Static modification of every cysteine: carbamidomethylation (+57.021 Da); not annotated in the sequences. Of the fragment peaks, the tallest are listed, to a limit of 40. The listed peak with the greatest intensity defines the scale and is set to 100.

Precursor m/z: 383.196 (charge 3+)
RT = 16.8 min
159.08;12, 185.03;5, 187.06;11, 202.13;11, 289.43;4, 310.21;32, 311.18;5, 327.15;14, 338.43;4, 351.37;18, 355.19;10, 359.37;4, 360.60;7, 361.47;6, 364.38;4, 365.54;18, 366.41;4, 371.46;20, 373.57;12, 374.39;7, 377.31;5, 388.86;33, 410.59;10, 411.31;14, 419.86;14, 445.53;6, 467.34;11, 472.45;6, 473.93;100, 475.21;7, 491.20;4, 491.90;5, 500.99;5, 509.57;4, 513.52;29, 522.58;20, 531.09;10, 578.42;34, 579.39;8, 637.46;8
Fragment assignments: 310.21 (y(2) +YK), 338.43 (y(5)++ +HID), 388.86 (y(6)++ +T), 445.53 (y(7)++ +I), 473.93 (y(8)++ +G), 531.09 (y(9)++ +N), 202.13 (b(2) +SN), 419.86 (b(8)++), 185.03 (b(2)-NH3), 355.19 (b(4)-NH3), 377.31 (p-H2O+++)
Peptide candidates: {"SNGITHIDYK": 0.99}
PTMs: none
Molecular formula: C50H78N14O17
Calculated mass: 1146.5669 Da
Cleavages seen: 6 of 9
Observed mass: 1146.566 Da
Termini: one end was not made by the enzyme
Residues whose order the peaks leave open: H6-D8, Y9-K10

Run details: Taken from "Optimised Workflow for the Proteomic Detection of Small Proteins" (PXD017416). Derived from Bacillus subtilis subsp. subtilis str. 168. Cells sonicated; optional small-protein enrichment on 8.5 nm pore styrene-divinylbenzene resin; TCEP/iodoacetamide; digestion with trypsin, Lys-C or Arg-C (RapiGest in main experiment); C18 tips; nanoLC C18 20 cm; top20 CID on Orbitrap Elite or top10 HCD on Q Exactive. Conditions of this sample: strain: 168 trp+; material: cells (intracellular proteins); extract: Lys-C digest; method: LTQ Orbitrap Elite, CID. The proteins underwent trypsin digestion. Precursor fragmentation: CID. Fragments were measured at unit resolution, so match them within 0.5 m/z.